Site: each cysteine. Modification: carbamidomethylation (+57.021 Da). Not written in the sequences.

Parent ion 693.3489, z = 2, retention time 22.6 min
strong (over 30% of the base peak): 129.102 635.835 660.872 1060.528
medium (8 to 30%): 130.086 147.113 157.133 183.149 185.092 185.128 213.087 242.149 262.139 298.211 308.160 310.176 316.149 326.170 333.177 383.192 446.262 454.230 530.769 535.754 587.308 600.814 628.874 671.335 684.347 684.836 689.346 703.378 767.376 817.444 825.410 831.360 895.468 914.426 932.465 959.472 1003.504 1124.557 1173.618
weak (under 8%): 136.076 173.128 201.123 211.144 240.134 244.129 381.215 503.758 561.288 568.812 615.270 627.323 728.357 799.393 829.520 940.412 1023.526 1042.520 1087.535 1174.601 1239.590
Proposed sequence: DPLGADKQDLADK
Probability correct: 99%
Molecular formula: C58H96N16O23 | Precursor error: -0.1 ppm | Intensity explained: 71% | Measured neutral mass: 1384.683 Da
Ions assigned: {"y1": 147.113, "y2": 262.139, "y3": 333.177, "y4": 446.262, "y5": 561.288, "y6": 689.346, "y7": 817.444, "y8": 932.465, "y9": 1003.504, "y10": 1060.528, "y10++": 530.769, "y11": 1173.618, "y11++": 587.308, "y12++": 635.835, "b2": 213.087, "b3": 326.170, "b4": 383.192, "b5": 454.230, "b8": 825.410, "b11": 1124.557, "b12": 1239.590, "y1-H2O": 129.102, "y1-NH3": 130.086, "y2-H2O": 244.129, "y3-NH3": 316.149, "y6-H2O": 671.335, "y10-H2O": 1042.520, "y12-NH3++": 627.323, "b3-H2O": 308.160, "a2": 185.092, "precursor-H2O++": 684.347, "precursor-NH3++": 684.836, "int(LA-CO)": 157.133, "int(PL-CO)": 183.149, "int(LA)": 185.128, "int(PL)": 211.144, "int(LGA)": 242.149}

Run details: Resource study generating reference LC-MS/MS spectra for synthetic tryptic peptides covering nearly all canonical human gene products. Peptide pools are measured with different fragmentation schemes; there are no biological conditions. Recorded for this sample: run type: standard. Precursors were fragmented using HCD. Material: synthetic peptides.